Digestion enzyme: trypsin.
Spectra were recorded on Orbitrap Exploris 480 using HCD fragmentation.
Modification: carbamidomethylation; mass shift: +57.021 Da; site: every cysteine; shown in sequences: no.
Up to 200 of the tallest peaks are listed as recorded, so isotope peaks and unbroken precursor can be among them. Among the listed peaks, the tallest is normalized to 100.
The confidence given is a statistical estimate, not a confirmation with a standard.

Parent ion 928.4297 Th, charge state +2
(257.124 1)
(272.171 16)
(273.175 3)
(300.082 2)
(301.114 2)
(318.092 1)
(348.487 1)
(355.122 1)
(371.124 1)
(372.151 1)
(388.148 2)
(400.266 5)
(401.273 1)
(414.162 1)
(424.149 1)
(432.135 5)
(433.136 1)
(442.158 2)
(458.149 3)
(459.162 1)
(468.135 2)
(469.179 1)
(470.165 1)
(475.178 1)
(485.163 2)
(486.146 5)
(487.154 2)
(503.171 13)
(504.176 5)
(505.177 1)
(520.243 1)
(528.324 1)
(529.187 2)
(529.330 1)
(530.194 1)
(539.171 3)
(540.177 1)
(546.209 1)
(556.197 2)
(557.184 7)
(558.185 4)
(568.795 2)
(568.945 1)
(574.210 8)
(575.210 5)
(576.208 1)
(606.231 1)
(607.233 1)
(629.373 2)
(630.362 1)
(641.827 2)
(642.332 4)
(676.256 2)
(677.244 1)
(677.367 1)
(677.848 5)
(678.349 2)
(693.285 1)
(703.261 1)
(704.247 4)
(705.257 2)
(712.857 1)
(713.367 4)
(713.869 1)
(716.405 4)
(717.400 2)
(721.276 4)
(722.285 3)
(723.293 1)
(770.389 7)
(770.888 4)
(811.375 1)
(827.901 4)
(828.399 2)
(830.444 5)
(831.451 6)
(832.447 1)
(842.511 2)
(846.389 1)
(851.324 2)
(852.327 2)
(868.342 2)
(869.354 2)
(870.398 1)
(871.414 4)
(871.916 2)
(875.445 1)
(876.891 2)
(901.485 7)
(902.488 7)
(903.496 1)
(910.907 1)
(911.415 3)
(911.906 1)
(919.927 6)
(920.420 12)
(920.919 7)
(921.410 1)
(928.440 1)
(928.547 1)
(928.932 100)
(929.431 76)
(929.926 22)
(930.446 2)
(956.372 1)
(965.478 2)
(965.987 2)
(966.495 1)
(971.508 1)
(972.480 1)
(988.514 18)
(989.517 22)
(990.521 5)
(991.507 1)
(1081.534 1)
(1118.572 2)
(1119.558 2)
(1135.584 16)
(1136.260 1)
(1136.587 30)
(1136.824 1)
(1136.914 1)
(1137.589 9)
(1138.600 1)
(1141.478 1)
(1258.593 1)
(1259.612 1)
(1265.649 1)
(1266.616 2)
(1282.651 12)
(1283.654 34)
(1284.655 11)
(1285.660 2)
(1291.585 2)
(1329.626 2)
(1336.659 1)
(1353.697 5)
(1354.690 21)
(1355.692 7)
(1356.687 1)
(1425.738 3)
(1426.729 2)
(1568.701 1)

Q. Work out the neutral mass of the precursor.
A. Subtract 1.00728 from the m/z and multiply the result by 2: 1854.845 Da.

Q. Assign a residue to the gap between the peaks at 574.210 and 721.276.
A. The spacing comes out at 147.066. That corresponds to phenylalanine (F), residue mass 147.068.

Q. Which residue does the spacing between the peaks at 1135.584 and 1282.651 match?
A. Gap: 147.067 | Match: phenylalanine (F) | Residue mass: 147.068

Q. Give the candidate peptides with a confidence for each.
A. DSDNAAFFSANSTQKPR
Conf.: 99%

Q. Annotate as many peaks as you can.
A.
257.12  int. NAA
272.17  y2
273.18  y2 M+1
300.08  b3-H2O
301.11  int. DNA
318.09  b3
372.15  int. DNAA
388.15  int. SDNA
400.27  y3
401.27  y3 M+1
432.14  b4
433.14  b4 M+1
475.18  a5
485.16  b5-H2O
486.15  b5-NH3
487.15  b5-NH3 M+1
503.17  b5
504.18  b5 M+1
505.18  b5 M+2
528.32  y4
556.20  b6-H2O
557.18  b6-NH3
558.19  b6-NH3 M+1
574.21  b6
575.21  b6 M+1
576.21  b6 M+2
629.37  y5
641.83  y11++
693.29  a7
703.26  b7-H2O
704.25  b7-NH3
705.26  b7-NH3 M+1
716.41  y6
721.28  b7
722.29  b7 M+1
723.29  b7 M+2
830.44  y7
831.45  y7 M+1
832.45  y7 M+2
851.32  b8-NH3
852.33  b8-NH3 M+1
868.34  b8
901.49  y8
902.49  y8 M+1
903.50  y8 M+2
988.51  y9
989.52  y9 M+1
990.52  y9 M+2
1135.58  y10
1282.65  y11
1336.66  y12-NH3
1353.70  y12

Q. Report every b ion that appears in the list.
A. b3, b4, b5, b6, b7 and b8.